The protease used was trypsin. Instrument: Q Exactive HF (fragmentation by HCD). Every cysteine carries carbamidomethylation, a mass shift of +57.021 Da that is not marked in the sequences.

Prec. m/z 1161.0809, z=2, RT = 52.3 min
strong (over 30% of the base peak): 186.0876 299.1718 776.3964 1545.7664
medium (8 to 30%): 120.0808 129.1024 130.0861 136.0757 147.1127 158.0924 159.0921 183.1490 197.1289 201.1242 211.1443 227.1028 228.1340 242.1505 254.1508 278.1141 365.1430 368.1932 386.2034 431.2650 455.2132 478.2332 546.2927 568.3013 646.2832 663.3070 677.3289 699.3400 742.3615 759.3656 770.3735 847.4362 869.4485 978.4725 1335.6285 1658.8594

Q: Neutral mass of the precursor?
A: That works out to 2320.147 Da: (m/z − 1.00728) × 2.

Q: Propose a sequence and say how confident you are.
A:
- NALSYNLPIDELMAVMDNAVK [99%]

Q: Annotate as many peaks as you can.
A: 147.11 y1, 431.27 y4, 546.29 y5, 677.33 y6, 847.44 y8, 978.47 y9, 1335.63 y12, 1658.86 y15, 186.09 b2, 299.17 b3, 386.20 b4, 663.31 b6, 776.40 b7, 1545.77 b14, 129.10 y1-18, 130.09 y1-17, 368.19 b4-18, 646.28 b6-17, 759.37 b7-17, 158.09 a2, 183.15 int LP-28, 201.12 int LS, 211.14 int LP, 228.13 int NL, 278.11 int YN, 365.14 int SYN, 455.21 int PIDE, 478.23 int LSYN, 568.30 int PIDEL, 699.34 int PIDELM, 136.08 imm(Y)